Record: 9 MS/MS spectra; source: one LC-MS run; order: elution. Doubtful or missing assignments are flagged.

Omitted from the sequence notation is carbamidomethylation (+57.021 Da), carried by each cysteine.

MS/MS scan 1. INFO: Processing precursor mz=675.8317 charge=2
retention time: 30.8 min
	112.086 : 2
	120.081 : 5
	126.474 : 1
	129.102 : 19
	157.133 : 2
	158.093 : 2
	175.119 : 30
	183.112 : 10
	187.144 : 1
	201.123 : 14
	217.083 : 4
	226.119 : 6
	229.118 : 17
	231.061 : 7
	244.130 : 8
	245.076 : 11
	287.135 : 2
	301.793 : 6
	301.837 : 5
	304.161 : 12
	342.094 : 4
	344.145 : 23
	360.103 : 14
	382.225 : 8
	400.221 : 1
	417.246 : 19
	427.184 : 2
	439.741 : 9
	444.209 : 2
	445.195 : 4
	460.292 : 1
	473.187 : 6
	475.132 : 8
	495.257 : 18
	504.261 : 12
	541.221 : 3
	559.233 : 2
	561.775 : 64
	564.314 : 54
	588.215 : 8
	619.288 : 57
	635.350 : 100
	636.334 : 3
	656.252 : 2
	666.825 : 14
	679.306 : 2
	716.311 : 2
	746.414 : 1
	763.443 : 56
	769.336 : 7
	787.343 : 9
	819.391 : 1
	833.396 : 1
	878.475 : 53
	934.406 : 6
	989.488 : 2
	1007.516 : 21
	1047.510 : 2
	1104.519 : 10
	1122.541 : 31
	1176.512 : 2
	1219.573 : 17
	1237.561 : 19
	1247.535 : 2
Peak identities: immonium R-NH3 112.086, immonium F 120.081, y1-NH3 158.093, y1 175.119, a2 201.123, int. DE-CO 217.083, b2 229.118, int. DD 231.061, int. DK 244.130, int. DE 245.076, y2-NH3 287.135, y2 304.161, int. DDE-H2O 342.094, b3 344.145, int. DDE 360.103, y6(2+) 382.225, y3-NH3 400.221, y3 417.246, y7(2+) 439.741, int. EDKA 444.209, a4 445.195, int. KAFL 460.292, b4 473.187, int. DDED 475.132, y8-H2O(2+) 495.257, y8(2+) 504.261, y9(2+) 561.775, y4 564.314, b5 588.215, y10(2+) 619.288, y5 635.350, precursor-H2O(2+) 666.825, b6 716.311, y6-NH3 746.414, y6 763.443, b7-H2O 769.336, b7 787.343, y7 878.475, b8 934.406, y8 1007.516, y9 1122.541, y10 1237.561
What it could be: {"LDDEDKAFLER": 0.99}
Calculated mass: 1349.6463 Da | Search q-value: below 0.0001

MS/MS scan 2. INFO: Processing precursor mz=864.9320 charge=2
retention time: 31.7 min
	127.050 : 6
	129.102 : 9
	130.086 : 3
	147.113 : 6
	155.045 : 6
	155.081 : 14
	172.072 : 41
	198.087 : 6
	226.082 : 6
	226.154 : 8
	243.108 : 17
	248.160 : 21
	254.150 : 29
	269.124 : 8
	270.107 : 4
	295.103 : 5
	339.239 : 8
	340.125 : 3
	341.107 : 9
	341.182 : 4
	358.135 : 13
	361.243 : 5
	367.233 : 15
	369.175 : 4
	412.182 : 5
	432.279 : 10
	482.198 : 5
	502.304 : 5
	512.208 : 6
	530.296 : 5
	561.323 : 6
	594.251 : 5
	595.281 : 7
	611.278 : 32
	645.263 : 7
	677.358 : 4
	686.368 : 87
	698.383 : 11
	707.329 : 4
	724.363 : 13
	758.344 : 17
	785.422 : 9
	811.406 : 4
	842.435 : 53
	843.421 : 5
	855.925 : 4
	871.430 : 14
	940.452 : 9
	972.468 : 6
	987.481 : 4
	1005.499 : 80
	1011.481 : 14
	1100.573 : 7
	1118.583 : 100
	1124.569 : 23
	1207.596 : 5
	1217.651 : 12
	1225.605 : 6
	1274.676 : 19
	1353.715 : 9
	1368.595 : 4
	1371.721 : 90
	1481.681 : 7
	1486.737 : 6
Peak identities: y1-H2O 129.102, y1-NH3 130.086, y1 147.113, b2-NH3 155.045, int. PG 155.081, b2 172.072, b3-NH3 226.082, b3 243.108, y2 248.160, int. PGV 254.150, int. DPG 270.107, b4-H2O 340.125, b4-NH3 341.107, b4 358.135, y3 361.243, int. PGVL 367.233, int. DPGV 369.175, y4 432.279, b6 512.208, int. PGVLY 530.296, y5 561.323, b7-NH3 594.251, b7 611.278, y13-H2O(2+) 677.358, y13(2+) 686.368, y6 698.383, b8-NH3 707.329, b8 724.363, y7 785.422, y8 842.435, precursor-H2O(2+) 855.925, y9-H2O 987.481, y9 1005.499, y10-H2O 1100.573, y10 1118.583, y11 1217.651, y12 1274.676, y13-H2O 1353.715, y13 1371.721, y14 1486.737
What it could be: {"GNADPGVLYGSHEAITK": 0.99}
Calculated mass: 1727.8479 Da | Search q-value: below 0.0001

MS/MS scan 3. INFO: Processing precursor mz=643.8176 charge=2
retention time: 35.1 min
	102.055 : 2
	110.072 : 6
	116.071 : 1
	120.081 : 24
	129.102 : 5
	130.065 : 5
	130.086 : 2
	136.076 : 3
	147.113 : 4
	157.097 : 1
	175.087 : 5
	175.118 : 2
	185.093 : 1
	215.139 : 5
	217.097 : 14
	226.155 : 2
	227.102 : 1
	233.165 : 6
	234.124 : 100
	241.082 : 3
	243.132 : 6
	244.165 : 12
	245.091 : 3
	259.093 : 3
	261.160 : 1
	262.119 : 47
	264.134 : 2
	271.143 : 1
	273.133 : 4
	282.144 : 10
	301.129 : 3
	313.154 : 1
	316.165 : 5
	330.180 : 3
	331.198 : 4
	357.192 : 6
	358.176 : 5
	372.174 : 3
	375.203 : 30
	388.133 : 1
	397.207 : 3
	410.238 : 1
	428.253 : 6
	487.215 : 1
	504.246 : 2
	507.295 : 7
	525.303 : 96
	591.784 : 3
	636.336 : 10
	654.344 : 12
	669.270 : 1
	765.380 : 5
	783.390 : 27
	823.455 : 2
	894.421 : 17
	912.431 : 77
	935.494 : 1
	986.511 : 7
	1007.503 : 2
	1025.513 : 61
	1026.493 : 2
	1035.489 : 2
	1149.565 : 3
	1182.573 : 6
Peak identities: immonium E 102.055, immonium F 120.081, y1-H2O 129.102, y1-NH3 130.086, y1 147.113, int. PS-CO 157.097, int. PS 185.093, int. IE-CO 215.139, y2-H2O 226.155, int. Q[Deamidated]P 227.102, int. FI-CO 233.165, a2 234.124, int. EE-H2O 241.082, int. IE 243.132, y2 244.165, b2-NH3 245.091, int. EE 259.093, int. FI 261.160, b2 262.119, int. PPS-H2O 264.134, int. PPS 282.144, y3 331.198, b3-H2O 357.192, b3-NH3 358.176, int. IEE 372.174, b3 375.203, int. EEQ[Deamidated] 388.133, y4-H2O 410.238, y4 428.253, b4-NH3 487.215, b4 504.246, y5-H2O 507.295, y5 525.303, y6-H2O 636.336, y6 654.344, y7-H2O 765.380, y7 783.390, y8-H2O 894.421, y8 912.431, y9-H2O 1007.503, y9 1025.513
What it could be: {"NFIEEQ[Deamidated]PPSPK": 0.99}
Calculated mass: 1285.6190 Da | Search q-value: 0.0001

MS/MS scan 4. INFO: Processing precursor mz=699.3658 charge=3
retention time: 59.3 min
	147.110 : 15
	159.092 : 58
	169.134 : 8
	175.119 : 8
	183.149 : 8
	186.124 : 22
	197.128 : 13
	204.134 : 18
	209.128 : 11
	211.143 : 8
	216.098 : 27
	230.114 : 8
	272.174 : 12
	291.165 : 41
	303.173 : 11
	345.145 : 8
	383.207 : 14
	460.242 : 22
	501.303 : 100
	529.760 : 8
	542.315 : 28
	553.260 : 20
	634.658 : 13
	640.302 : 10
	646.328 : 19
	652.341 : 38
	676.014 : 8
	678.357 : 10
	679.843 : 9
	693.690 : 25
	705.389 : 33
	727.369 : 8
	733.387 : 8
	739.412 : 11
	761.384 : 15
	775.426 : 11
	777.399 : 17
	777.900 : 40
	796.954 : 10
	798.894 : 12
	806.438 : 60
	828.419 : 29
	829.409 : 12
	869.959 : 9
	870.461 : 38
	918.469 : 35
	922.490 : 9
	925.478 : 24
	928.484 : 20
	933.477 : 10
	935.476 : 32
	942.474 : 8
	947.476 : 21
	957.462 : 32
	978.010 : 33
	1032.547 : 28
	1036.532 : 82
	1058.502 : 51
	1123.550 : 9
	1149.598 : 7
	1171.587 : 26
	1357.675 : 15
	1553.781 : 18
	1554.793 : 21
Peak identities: y1 147.110, immonium W 159.092, int. PV-CO 169.134, int. PL-CO 183.149, y2-H2O 186.124, int. PV 197.128, y2 204.134, int. PL 211.143, int. SQ 216.098, b3 230.114, y3 291.165, int. PVW 383.207, y5 501.303, y10(2+) 529.760, precursor-NH3(3+) 693.690, y7 705.389, b8 739.412, y14(2+) 777.399, y8 806.438, y16(2+) 869.959, b9 925.478, y9 957.462, y10 1058.502, y11 1171.587, y12 1357.675, y14 1553.781, y14+i 1554.793
What it could be: {"AASQGKPVWITETGFPLSGK with a sodium ion in place of a proton (+21.982 Da); the site is not settled": 0.90}

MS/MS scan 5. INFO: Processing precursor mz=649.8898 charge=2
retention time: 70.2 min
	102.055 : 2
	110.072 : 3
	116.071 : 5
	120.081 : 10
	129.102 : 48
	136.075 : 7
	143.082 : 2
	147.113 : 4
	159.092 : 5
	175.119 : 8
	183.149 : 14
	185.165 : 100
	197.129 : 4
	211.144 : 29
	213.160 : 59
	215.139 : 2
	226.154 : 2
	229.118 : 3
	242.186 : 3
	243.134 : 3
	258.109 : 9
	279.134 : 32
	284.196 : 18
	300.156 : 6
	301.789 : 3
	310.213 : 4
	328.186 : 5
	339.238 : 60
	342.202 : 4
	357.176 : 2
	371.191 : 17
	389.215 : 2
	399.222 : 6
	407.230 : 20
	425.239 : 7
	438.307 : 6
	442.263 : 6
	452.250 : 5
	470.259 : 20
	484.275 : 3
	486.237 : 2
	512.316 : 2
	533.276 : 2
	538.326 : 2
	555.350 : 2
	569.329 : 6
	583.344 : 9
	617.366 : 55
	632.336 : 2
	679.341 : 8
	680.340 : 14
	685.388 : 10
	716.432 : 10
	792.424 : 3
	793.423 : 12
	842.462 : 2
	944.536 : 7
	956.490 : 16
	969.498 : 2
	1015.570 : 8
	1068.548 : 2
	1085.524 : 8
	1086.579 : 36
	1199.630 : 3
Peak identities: immonium Y 136.075, int. AA 143.082, int. PI-CO 183.149, a2 185.165, int. VP 197.129, int. PI 211.144, b2 213.160, int. KP 226.154, int. DL 229.118, int. IK 242.186, int. AAD 258.109, y2 279.134, b3 284.196, int. ADL 300.156, int. LVP 310.213, int. DLV 328.186, int. PIK 339.238, int. IAAD 371.191, y3-H2O 389.215, int. ADLV 399.222, y3 407.230, int. DLVP 425.239, int. VPIK 438.307, a5 442.263, b5-H2O 452.250, b5 470.259, a6 555.350, b6 583.344, y5 617.366, y6 716.432, y8 944.536, y9 1015.570
What it could be: {"VIAADLVPIKPY": 0.99}
Calculated mass: 1297.7646 Da | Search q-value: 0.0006

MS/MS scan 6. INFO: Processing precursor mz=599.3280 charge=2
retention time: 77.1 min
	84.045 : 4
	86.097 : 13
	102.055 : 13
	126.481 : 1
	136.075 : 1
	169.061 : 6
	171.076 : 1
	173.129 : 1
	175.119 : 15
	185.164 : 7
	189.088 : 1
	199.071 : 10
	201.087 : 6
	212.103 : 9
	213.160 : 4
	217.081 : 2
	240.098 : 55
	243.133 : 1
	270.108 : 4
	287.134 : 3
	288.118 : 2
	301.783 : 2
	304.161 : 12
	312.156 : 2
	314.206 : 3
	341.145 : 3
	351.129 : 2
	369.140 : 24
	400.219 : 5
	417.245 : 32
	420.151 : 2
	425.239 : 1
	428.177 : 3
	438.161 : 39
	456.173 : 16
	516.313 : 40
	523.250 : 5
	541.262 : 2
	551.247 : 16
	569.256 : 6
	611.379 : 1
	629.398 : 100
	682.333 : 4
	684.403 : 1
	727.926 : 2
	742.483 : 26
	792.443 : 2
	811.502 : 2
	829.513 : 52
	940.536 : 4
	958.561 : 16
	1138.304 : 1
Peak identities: immonium E-H2O 84.045, immonium L/I 86.097, immonium E 102.055, b2 169.061, y1 175.119, int. LV-CO 185.164, int. ES-CO 189.088, int. ES-H2O 199.071, int. AE 201.087, a3 212.103, int. LV 213.160, int. ES 217.081, b3 240.098, int. LE 243.133, int. AES-H2O 270.108, y2-NH3 287.134, int. AES 288.118, y2 304.161, int. SIL 314.206, a4 341.145, b4-H2O 351.129, b4 369.140, y3-NH3 400.219, y3 417.245, a5 428.177, b5-H2O 438.161, b5 456.173, y4 516.313, a6 541.262, b6-H2O 551.247, b6 569.256, y5 629.398, y6 742.483, y7-H2O 811.502, y7 829.513, y8 958.561
What it could be: {"AN[Ammonia-loss]AESILVLER": 0.70}

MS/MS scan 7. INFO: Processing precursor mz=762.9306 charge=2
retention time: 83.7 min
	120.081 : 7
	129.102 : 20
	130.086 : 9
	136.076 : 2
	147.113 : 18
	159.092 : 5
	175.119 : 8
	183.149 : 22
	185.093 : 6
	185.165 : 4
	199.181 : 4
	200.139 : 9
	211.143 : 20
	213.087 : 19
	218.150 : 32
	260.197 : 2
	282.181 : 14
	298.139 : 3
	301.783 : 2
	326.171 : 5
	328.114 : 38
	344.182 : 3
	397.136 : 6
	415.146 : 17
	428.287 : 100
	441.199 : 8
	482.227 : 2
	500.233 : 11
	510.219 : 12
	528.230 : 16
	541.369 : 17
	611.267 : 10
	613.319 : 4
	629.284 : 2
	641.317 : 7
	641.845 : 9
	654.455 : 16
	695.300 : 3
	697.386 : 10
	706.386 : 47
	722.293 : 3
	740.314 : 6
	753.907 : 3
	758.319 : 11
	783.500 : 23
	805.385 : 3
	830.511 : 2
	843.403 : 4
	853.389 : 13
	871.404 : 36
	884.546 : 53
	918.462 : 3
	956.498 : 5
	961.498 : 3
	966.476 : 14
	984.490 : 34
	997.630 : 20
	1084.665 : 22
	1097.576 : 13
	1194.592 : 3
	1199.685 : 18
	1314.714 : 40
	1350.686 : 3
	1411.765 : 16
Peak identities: y1-H2O 129.102, y1-NH3 130.086, y1 147.113, a2 183.149, int. PD-CO 185.093, y2-H2O 200.139, b2 211.143, int. PD 213.087, y2 218.150, int. PIA 282.181, b3 326.171, int. PDD 328.114, int. LTE 344.182, int. PDDS 415.146, y4 428.287, b4 441.199, a5 500.233, b5-H2O 510.219, b5 528.230, y5 541.369, a6 613.319, b6 641.317, y6 654.455, y13-H2O(2+) 697.386, y13(2+) 706.386, y7 783.500, b8-H2O 853.389, b8 871.404, y8 884.546, a9 956.498, b9-H2O 966.476, b9 984.490, y9 997.630, y10 1084.665, b10 1097.576, y11 1199.685, y12 1314.714, y13 1411.765
What it could be: {"IPDDSLTELLPIAK": 0.99}
Calculated mass: 1523.8447 Da | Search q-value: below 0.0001

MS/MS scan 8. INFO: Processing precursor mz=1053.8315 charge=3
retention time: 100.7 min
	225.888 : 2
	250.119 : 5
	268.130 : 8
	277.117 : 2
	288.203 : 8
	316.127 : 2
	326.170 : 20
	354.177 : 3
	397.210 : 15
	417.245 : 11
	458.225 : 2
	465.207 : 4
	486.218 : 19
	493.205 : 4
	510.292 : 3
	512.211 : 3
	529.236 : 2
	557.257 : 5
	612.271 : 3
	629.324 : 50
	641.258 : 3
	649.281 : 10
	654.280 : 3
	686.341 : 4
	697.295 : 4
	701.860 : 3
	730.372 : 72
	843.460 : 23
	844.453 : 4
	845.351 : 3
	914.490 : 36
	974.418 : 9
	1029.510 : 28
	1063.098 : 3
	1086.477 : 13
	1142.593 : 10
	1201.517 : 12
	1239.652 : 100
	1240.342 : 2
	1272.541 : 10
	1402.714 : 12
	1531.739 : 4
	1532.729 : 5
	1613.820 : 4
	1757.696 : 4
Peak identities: int. FE 277.117, y2 288.203, b2 316.127, int. PLD 326.170, y3 417.245, int. PSTAE 486.218, int. PLDAI 510.292, y5 629.324, int. PSTAEY 649.281, b6 697.295, y12(2+) 701.860, y6 730.372, y7 843.460, y8 914.490, y9 1029.510, b9 1086.477, y10 1142.593, b10 1201.517, y11 1239.652, b11 1272.541, y12 1402.714, y13 1531.739, y13+i 1532.729
What it could be: {"WEQD[Dehydrated]GVFEIDAPSTAEYPLDAITPDELR": 0.45, "WEQDGVFEID[Dehydrated]APSTAEYPLDAITPDELR": 0.25, "WEQDGVFE[Dehydrated]IDAPSTAEYPLDAITPDELR": 0.10}

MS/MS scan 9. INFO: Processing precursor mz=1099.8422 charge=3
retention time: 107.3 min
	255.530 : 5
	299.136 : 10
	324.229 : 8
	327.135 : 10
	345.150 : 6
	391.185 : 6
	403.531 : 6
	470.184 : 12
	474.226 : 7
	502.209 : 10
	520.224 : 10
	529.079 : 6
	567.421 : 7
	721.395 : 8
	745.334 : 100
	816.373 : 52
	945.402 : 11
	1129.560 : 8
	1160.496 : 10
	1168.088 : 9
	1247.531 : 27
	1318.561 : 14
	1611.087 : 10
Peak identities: a2 299.136, int. PLL 324.229, b2 327.135, y3 391.185, int. PQED 470.184, y4-H2O 502.209, y4 520.224, b6 721.395, y6 745.334, y7 816.373, y8 945.402, y10 1160.496, y11 1247.531, y12 1318.561
What it could be: {"YYAPLLISDALDEVNDWASSQEAPQEDEK isolated at M+1": 0.85}
Calculated mass: 3295.5045 Da | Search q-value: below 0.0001

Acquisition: Species sampled: Sordaria macrospora. The sample: strain: R19027 (wild type); genotype: wild type; genome: PRJNA391581; material: mycelium; time: 7 days; medium: BMM liquid medium; method: trypsin digestion, pH 8. Proteolysis was carried out with trypsin.